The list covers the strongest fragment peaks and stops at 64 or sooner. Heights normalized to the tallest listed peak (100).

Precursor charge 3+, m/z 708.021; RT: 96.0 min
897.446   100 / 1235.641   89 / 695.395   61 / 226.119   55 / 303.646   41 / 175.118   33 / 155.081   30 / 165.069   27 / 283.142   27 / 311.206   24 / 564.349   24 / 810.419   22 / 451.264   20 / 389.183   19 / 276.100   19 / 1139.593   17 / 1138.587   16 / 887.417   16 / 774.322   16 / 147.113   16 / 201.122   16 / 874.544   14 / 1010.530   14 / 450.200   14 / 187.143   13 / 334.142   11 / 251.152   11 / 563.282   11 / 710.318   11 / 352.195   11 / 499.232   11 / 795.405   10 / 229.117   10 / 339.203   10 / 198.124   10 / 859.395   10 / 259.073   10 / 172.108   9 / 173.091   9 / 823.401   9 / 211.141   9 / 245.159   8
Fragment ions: 175.118 is y1 +R, 451.264 is y3 +YI, 564.349 is y4 +I, 810.419 is y6 +DM, 897.446 is y7 +S, 1010.530 is y8 +I, 1138.587 is y10 +GA, 1235.641 is y11 +P, 276.100 is b2 +M[Oxidation]Q, 389.183 is b3 +I, 774.322 is b6 +M[Oxidation]TH, 259.073 is b2-NH3, 155.081 is internal PG, 201.122 is internal IS, 226.119 is internal PGA, 251.152 is internal HL, 339.203 is internal LPGA, 352.195 is internal THL, 499.232 is internal IM[Oxidation]TH, 1139.593 is y10 isotope
Putative IDs:
* M[Oxidation]QIM[Oxidation]THLPGAISDMIYIR, 0.99
Modifications: oxidation on M1 and oxidation on M4
Formula: C92H152N24O27S3
Theoretical neutral mass: 2121.0421 Da
Intensity explained: 59%
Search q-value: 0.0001
From protein: D-beta-hydroxybutyrate dehydrogenase, mitochondrial (BDH1, Q02338)
Species: Homo sapiens

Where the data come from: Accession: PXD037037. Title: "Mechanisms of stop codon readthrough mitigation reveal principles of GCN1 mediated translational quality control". Species listed for the study: Caenorhabditis elegans and Homo sapiens. The peptides come from proteins digested with trypsin. Fragmentation: HCD; instrument: Q Exactive HF.